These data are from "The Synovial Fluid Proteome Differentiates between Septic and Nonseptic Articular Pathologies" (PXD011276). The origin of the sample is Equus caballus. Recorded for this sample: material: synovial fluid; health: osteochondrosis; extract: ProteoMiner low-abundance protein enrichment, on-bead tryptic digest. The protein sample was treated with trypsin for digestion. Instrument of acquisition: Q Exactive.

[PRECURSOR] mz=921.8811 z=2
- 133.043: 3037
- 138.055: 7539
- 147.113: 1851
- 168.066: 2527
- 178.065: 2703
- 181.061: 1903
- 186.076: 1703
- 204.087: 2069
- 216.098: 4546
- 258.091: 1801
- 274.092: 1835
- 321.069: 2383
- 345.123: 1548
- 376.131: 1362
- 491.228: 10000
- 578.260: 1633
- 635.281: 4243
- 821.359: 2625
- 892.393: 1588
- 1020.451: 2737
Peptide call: SQC[+57.0215]C[+57.0215]SSLGAAWGSPC[+57.0215]SK 99%
PTMs: carbamidomethylation on C3, carbamidomethylation on C4 and carbamidomethylation on C15; Share of listed intensity explained: 66%; Backbone bonds with an ion: 9 of 16; Neutral mass: 1841.748 Da; Order not fixed by the main ion series: S1-Q2, C4-L7, G8-A9, P14-S16
Labelled peaks:
133.043: Imm-C(cam)
147.113: y1
216.098: b2
258.091: PC[+57.0215] internal
321.069: C[+57.0215]C[+57.0215] internal
345.123: SPC[+57.0215] internal
376.131: b3
491.228: y4
578.260: y5
635.281: y6
821.359: y7
892.393: y8
1020.451: y10